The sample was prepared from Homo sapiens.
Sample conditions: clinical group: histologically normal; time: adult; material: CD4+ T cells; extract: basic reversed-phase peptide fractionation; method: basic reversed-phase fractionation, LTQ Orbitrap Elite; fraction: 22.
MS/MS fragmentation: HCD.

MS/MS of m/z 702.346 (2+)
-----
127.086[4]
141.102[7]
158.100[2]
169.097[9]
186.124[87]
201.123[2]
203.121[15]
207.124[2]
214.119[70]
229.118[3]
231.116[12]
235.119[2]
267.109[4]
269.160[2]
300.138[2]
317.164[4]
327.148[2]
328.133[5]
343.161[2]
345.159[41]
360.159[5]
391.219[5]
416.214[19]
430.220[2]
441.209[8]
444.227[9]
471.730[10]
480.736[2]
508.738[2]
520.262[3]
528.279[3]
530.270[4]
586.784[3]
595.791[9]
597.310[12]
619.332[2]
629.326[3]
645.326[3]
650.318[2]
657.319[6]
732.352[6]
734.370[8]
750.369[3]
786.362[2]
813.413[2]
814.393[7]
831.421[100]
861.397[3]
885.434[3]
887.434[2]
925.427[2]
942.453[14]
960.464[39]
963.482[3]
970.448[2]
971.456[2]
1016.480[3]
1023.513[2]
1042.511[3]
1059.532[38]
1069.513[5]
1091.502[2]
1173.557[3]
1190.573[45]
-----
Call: NVMVEPHRHEGV, probability 98%
Molecular formula: C59H94N20O18S; Calculated monoisotopic mass: 1402.6776 Da; Matched intensity: 89%; Source protein: rRNA 2'-O-methyltransferase fibrillarin (FBL, P22087); Location: 85-96; Order taken from the database: H9-V12
Peaks accounted for:
  441.21 y4
  597.31 y5
  734.37 y6
  831.42 y7
  416.21 y7^2
  960.46 y8
  480.74 y8^2
  1059.53 y9
  530.27 y9^2
  1190.57 y10
  595.79 y10^2
  645.33 y11^2
  214.12 b2
  345.16 b3
  444.23 b4
  963.48 b8
  813.41 y7-H2O
  814.39 y7-NH3
  942.45 y8-H2O
  471.73 y8-H2O^2
  1042.51 y9-NH3
  1173.56 y10-NH3
  586.78 y10-H2O^2
  327.15 b3-H2O
  328.13 b3-NH3
  186.12 a2
  317.16 a3
  201.12 internal VE-CO
  203.12 internal VM-CO
  207.12 internal PH-CO
  229.12 internal VE
  231.12 internal VM
  235.12 internal PH
  267.11 internal HE
  360.16 internal MVE
  391.22 internal PHR
  520.26 internal EPHR
  528.28 internal PHRH
  657.32 internal PHRHE